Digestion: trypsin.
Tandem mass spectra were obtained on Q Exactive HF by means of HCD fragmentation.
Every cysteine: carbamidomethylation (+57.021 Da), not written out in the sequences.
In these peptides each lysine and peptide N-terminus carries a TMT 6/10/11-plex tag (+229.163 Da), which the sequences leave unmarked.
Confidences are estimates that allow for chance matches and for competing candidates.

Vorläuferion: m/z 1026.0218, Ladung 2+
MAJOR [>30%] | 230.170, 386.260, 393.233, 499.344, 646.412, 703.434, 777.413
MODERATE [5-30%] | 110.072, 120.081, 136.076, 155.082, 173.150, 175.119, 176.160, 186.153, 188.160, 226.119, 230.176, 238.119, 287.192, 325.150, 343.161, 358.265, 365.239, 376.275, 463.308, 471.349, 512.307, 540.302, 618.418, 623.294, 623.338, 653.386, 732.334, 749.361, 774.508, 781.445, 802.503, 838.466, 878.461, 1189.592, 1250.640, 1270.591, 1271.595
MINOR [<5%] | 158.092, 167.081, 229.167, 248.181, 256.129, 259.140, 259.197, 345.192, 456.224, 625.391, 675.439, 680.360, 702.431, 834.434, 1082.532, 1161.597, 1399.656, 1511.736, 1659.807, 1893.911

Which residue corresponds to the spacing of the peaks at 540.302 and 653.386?
Spacing 113.084 -> leucine or isoleucine (L/I), residue mass 113.084.

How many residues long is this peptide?
Residues: 16.

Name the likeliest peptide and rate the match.
YFLQGMGYIPSASMTR [very strong]

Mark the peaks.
{"230.170": "cleaved tag", "393.233": "b1", "540.302": "b2", "365.239": "a1", "749.361": "y7", "653.386": "b3", "175.119": "y1", "512.307": "a2", "136.076": "immonium Y", "120.081": "immonium F", "838.466": "b5", "781.445": "b4", "1271.595": "y12 M+1", "1270.591": "y12", "732.334": "y7-NH3", "1189.592": "b8", "238.119": "PSA-H2O internal", "343.161": "PSAS internal", "1161.597": "a8", "625.391": "a3", "259.140": "y2-NH3", "158.092": "y1-NH3", "256.129": "PSA internal", "1082.532": "y10", "1511.736": "y14"}
Apparently also in the isolation window: GVLFGVPGAFTPGCSK/2 at m/z 1026.57, with y1 376.275, b2 386.260, y2 463.308, b3 499.344, y3 623.338, b4 646.412, y4 680.360, b5 703.434, y5 777.413, b6 802.503, y6 878.461, y10 1250.640